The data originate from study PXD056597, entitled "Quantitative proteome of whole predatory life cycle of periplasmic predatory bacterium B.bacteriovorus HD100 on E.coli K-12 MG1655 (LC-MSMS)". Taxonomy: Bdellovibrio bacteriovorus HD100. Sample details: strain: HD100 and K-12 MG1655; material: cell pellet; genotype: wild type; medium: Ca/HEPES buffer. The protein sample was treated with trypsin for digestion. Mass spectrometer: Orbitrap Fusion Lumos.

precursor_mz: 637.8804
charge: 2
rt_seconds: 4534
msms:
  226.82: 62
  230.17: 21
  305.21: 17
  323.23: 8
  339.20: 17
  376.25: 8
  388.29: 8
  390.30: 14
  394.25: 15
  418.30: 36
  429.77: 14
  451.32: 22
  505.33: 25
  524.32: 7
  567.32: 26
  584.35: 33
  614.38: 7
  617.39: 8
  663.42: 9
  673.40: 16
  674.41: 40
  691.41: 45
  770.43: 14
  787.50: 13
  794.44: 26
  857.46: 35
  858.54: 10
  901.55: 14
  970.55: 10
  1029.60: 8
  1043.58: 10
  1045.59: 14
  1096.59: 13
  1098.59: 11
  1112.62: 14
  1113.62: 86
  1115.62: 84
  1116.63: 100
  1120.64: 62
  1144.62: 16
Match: (tmtpro)-LSWPLQAR (99%)
Modified residues: a TMTpro tag on the N-terminus; Share of listed intensity explained: 31%; Backbone bonds with an ion: 5 of 7; Protein's organism: Bdellovibrio bacteriovorus; Observed mass: 1273.746 Da
Identified fragments:
  305.21 tag ion
  339.20 internal-PLQ
  390.30 a1
  418.30 b1
  505.33 b2
  567.32 y5-NH3
  584.35 y5
  663.42 a3
  673.40 b3-H2O
  691.41 b3
  770.43 y6
  857.46 y7
  901.55 b5
  1029.60 b6